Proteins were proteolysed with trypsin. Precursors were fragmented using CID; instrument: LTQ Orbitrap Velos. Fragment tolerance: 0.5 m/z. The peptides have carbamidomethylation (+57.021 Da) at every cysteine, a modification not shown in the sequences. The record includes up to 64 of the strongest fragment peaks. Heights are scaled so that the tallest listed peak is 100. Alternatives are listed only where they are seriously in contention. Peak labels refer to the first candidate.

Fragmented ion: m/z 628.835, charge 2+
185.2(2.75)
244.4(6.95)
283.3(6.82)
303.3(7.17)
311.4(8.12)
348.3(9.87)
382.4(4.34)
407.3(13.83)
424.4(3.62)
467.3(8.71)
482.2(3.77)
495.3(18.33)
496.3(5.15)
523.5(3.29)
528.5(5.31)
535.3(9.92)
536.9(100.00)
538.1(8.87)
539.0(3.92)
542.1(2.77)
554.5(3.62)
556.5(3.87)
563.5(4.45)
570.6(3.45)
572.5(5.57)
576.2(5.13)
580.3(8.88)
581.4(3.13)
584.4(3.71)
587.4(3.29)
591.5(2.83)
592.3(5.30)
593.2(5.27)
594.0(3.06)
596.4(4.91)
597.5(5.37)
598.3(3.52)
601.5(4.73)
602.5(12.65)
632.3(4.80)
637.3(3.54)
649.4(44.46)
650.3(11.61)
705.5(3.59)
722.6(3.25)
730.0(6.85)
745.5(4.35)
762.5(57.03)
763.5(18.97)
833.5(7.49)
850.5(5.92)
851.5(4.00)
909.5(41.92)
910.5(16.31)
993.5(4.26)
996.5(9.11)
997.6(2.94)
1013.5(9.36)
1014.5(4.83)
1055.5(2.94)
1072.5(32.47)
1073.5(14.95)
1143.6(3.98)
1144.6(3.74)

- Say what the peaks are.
  407.3 -> y3+ +YPK | 535.3 -> y4+ +Q | 649.4 -> y5+ +N | 762.5 -> y6+ +I | 909.5 -> y7+ +F | 1072.5 -> y8+ +Y | 536.9 -> y8++ | 1143.6 -> y9+ +A | 572.5 -> y9++ | 185.2 -> b2+ +IA | 348.3 -> b3+ +Y | 495.3 -> b4+ +F | 722.6 -> b6+ +IN | 850.5 -> b7+ +Q | 1013.5 -> b8+ +Y | 632.3 -> y5-NH3+ | 745.5 -> y6-NH3+ | 1055.5 -> y8-NH3+ | 833.5 -> b7-NH3+ | 996.5 -> b8-NH3+ | 467.3 -> a4+ | 496.3 -> b4+ isotope | 650.3 -> y5+ isotope | 763.5 -> y6+ isotope | 851.5 -> b7+ isotope | 910.5 -> y7+ isotope | 997.6 -> b8-NH3+ isotope | 1014.5 -> b8+ isotope | 1073.5 -> y8+ isotope

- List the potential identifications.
  IAYFINQYPK, very high

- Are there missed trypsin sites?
  None present.

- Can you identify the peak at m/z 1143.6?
  The identity of the m/z 1143.6 peak is y9+: the last 9 residues (AYFINQYPK), charge 1+.

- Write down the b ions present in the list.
  b2, b3, b4, b6, b7 and b8.

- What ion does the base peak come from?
  The peak at m/z 536.9 is the ion y8++, which here means the last 8 residues (YFINQYPK), charge 2+.